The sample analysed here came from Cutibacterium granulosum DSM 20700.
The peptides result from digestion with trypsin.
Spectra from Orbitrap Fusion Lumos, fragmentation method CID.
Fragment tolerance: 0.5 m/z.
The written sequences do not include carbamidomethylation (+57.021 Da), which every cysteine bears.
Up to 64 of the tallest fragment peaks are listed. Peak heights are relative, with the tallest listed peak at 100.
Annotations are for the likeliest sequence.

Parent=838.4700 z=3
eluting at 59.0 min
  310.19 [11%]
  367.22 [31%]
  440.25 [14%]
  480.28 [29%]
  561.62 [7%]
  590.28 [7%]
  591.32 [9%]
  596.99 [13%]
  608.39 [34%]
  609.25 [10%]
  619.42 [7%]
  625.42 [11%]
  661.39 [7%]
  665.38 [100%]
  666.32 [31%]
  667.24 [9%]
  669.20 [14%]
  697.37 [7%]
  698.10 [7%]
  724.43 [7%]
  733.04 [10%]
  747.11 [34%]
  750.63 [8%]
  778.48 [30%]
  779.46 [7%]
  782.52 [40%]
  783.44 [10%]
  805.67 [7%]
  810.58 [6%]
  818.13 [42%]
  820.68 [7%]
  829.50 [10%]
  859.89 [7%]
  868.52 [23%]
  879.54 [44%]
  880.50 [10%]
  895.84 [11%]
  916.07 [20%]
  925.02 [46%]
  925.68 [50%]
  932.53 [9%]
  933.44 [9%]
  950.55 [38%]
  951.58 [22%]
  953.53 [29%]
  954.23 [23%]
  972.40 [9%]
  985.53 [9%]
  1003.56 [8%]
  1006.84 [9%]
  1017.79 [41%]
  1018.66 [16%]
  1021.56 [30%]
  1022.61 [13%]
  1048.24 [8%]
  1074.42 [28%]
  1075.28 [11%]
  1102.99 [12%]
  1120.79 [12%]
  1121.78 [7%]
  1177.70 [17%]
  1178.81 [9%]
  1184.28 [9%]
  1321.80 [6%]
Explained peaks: 310.19 -> y2; 367.22 -> y3; 480.28 -> y4; 608.39 -> y5; 665.38 -> y6; 778.48 -> y7; 879.54 -> y8; 950.55 -> y9; 1021.56 -> y10; 1120.79 -> y11; 1177.70 -> y12; 1321.80 -> y14; 661.39 -> y14²⁺; 895.84 -> y20²⁺; 724.43 -> b6; 561.62 -> b11²⁺; 596.99 -> b12²⁺; 669.20 -> b14²⁺; 818.13 -> b18²⁺; 868.52 -> b19²⁺; 925.02 -> b20²⁺; 953.53 -> b21²⁺; 1017.79 -> b22²⁺; 1074.42 -> b23²⁺; 1102.99 -> b24²⁺; 590.28 -> y5-H2O; 591.32 -> y5-NH3; 932.53 -> y9-H2O; 1003.56 -> y10-H2O; 916.07 -> b20-H2O²⁺; 625.42 -> b5 or b13²⁺; 747.11 -> b16²⁺ or y24³⁺; 933.44 -> y9-NH3 or b9-H2O; 1184.28 -> b25²⁺ or y25-H2O²⁺; 609.25 -> y5+i; 666.32 -> y6+i; 779.46 -> y7+i; 1022.61 -> y10+i; 1178.81 -> y12+i
Candidates:
- KM[Oxidation]HVIVVGAGLAGSGVAATLGQLGYK	high, 99%
Calculated mass: 2512.3836 Da
Intensity explained: 73%
Backbone bonds with an ion: 14 of 25
Protein: Succinate dehydrogenase (sdhA, A0A9X5LTU8)
Position in protein: 46-71
Neutral mass: 2512.388 Da
Residues whose order the peaks leave open: K1-V6, V7-L11, G13-S14, Y25-K26